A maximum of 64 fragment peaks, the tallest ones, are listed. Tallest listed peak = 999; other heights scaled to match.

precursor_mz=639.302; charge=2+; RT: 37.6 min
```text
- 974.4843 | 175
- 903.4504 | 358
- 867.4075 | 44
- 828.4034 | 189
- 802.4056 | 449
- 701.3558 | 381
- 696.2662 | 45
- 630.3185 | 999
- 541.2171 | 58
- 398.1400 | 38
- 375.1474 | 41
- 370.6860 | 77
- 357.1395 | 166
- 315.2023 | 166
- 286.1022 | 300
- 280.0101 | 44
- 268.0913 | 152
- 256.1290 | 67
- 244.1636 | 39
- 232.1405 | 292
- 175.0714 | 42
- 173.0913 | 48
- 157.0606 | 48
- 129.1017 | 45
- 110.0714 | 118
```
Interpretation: DSTATTAPVSDGR
Estimated probability: 99%
Modifications: none; Bonds covered: 6 of 12; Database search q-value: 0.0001; From protein: Serine/threonine-protein kinase GIN4 (GIN4, Q12263); Species: Saccharomyces cerevisiae; Order not shown by the fragments: D1-T3, P8-D11, G12-R13
Ion assignments: 630.3185 is y6 | 802.4056 is y8 | 701.3558 is y7 | 903.4504 is y9 | 286.1022 is b3-18 | 232.1405 is y2 | 974.4843 is y10 | 357.1395 is b4-18 | 173.0913 is int TA | 175.0714 is a2 | 375.1474 is b4

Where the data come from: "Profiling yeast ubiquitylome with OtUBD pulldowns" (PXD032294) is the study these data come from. Taxonomy: Saccharomyces cerevisiae. The sample: material: whole cell lysate, affinity pulldown eluate; medium: YPD; time: mid-exponential phase. The protease here was trypsin. The instrument was Q Exactive.